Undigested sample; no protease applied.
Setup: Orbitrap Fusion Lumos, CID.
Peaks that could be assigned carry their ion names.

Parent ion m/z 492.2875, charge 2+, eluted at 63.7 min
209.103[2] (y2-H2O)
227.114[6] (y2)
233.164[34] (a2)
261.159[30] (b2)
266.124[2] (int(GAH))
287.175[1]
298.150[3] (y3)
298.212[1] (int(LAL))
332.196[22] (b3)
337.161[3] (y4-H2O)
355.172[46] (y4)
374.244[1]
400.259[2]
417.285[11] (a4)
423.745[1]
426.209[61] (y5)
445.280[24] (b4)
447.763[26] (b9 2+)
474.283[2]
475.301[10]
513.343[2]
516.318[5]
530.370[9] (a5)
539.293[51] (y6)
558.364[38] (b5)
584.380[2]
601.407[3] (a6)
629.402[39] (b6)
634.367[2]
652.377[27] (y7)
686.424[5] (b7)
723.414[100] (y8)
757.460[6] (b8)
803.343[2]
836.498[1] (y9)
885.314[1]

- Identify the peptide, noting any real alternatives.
  #1 FLALLAGAHA - almost certain, 99%

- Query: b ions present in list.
  b2, b3, b4, b5, b6, b7, b8 and b9.

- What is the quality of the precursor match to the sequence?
  Error +0.5 ppm vs. calculated m/z 492.2873.

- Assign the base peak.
  Ion: y8. m/z: 723.414. Corresponds to the last 8 residues (ALLAGAHA), charge 1+.

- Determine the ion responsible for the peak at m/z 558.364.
  Identity of m/z 558.364: b5 - the first 5 residues (FLALL), charge 1+.